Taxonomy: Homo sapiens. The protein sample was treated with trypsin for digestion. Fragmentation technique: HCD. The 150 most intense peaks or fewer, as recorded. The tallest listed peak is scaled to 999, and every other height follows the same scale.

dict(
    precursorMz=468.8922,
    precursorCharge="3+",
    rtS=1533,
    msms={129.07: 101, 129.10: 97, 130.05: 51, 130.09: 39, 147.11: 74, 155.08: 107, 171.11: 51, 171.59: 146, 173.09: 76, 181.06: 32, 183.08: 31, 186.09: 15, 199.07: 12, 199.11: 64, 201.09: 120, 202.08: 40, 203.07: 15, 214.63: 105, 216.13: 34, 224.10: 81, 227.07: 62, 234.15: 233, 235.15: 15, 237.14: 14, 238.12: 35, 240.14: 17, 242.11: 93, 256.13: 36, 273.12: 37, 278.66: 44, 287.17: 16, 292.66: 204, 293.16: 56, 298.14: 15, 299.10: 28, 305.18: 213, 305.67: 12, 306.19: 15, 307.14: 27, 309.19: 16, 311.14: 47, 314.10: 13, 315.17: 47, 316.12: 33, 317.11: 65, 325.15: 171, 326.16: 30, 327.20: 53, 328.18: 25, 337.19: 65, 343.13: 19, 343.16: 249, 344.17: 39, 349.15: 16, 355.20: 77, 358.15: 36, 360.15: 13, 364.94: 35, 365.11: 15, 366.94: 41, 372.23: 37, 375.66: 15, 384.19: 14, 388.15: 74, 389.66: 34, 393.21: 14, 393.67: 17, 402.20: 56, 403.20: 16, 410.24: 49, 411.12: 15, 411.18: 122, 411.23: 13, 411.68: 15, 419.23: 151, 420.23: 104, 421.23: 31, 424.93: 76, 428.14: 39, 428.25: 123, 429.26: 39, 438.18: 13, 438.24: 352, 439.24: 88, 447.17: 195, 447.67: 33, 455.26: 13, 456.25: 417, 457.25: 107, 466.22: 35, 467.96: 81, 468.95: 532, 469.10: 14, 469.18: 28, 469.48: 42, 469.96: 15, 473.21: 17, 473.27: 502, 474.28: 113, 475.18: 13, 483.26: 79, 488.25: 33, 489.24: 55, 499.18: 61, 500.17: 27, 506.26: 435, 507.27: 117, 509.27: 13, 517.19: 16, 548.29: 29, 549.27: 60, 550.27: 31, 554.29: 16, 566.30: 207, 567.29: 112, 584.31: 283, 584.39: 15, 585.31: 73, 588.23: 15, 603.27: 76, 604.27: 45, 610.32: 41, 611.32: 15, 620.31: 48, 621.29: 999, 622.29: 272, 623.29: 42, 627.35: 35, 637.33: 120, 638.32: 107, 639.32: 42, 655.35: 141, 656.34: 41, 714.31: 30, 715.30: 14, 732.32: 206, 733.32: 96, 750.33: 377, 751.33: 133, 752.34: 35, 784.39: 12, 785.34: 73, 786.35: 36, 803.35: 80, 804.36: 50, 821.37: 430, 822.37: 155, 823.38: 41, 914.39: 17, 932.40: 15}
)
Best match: TPGSLQAEDSNASK, 0.99
Calculated mass: 1403.6529 Da
Matched intensity: 66%
Bonds covered: 12 of 13
Protein match: Prickle-like protein 4 (PRICKLE4, Q2TBC4)
Residues: 325-338
Species: Homo sapiens
Neutral mass: 1403.655 Da
Residues the ladder does not order: T1-P2
Fragment ions: 147.11 [y1]; 234.15 [y2]; 305.18 [y3]; 419.23 [y4]; 506.26 [y5]; 621.29 [y6]; 750.33 [y7]; 821.37 [y8]; 199.11 [b2]; 256.13 [b3]; 343.16 [b4]; 456.25 [b5]; 584.31 [b6]; 655.35 [b7]; 784.39 [b8]; 129.10 [y1-H2O]; 130.09 [y1-NH3]; 216.13 [y2-H2O]; 287.17 [y3-H2O]; 488.25 [y5-H2O]; 489.24 [y5-NH3]; 603.27 [y6-H2O]; 732.32 [y7-H2O]; 803.35 [y8-H2O]; 932.40 [y9-NH3]; 238.12 [b3-H2O]; 325.15 [b4-H2O]; 438.24 [b5-H2O]; 566.30 [b6-H2O]; 637.33 [b7-H2O]; 638.32 [b7-NH3]; 171.11 [a2]; 315.17 [a4]; 428.25 [a5]; 627.35 [a7]; 155.08 [int. PG]; 173.09 [int. AE-CO]; 183.08 [int. AE-H2O]; 186.09 [int. NA]; 201.09 [int. AE]; 202.08 [int. SN]; 203.07 [int. DS]; 224.10 [int. PGS-H2O]; 242.11 [int. PGS]; 273.12 [int. SNA]; 299.10 [int. DSN-H2O]; 316.12 [int. AED]; 317.11 [int. DSN]; 355.20 [int. PGSL]; 360.15 [int. SNAS]; 388.15 [int. DSNA]; 483.26 [int. PGSLQ]; 554.29 [int. PGSLQA]; 235.15 [y2 M+1]; 306.19 [y3 M+1]; 326.16 [b4-H2O M+1]; 344.17 [b4 M+1]; 429.26 [a5 M+1]; 439.24 [b5-H2O M+1]; 457.25 [b5 M+1]; 507.27 [y5 M+1]; 585.31 [b6 M+1]; 622.29 [y6 M+1]; 623.29 [y6 M+2]; 639.32 [b7-NH3 M+1]; 656.34 [b7 M+1]; 733.32 [y7-H2O M+1]; 751.33 [y7 M+1]; 752.34 [y7 M+2]; 804.36 [y8-H2O M+1]; 822.37 [y8 M+1]; 823.38 [y8 M+2]